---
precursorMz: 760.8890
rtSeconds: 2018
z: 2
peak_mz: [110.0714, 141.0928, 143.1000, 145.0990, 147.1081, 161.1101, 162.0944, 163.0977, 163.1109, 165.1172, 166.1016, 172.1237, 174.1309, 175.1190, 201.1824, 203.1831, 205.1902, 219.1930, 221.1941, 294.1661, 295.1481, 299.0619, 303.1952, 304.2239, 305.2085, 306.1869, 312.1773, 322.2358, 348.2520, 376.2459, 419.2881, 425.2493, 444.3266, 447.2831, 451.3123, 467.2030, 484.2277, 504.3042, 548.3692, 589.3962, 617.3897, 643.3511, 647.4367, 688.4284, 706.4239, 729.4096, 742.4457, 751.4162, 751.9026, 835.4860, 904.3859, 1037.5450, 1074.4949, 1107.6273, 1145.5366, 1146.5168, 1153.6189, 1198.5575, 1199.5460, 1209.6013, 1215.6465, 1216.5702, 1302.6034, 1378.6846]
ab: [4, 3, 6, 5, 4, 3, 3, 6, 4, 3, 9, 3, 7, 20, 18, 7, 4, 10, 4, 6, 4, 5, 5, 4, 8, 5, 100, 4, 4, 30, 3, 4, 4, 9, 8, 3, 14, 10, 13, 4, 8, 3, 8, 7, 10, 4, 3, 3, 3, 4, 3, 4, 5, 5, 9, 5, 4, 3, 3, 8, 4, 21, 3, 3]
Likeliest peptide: [iTRAQ8plex]-AAGLAFSDGDHR
Est. probability: 0.99
Formula: C58[13C]7H101N20[15N]O21; Precursor mass error: -3.4 ppm; Explained intensity: 52%; Bonds covered: 9 of 11; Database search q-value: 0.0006; Measured neutral mass: 1519.763 Da
Annotation:
mz,ion
110.0714,immonium H
175.1190,y1
294.1661,y2-H2O
295.1481,y2-NH3
312.1773,y2
348.2520,a1
376.2459,b1
419.2881,a2
447.2831,b2
467.2030,y4-NH3
484.2277,y4
504.3042,b3
589.3962,a4
617.3897,b4
688.4284,b5
835.4860,b6
904.3859,y8
1037.5450,b8
1074.4949,y10
1145.5366,y11
1209.6013,b10

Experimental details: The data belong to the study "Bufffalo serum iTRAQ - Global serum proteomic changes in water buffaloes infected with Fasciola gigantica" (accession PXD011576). The sample comes from Bos taurus. The sample: material: serum; extract: abundant protein depletion (ProteoMiner), tryptic peptides. Protease for the digest: trypsin. The instrument in this experiment was LTQ Orbitrap; ions were fragmented by HCD.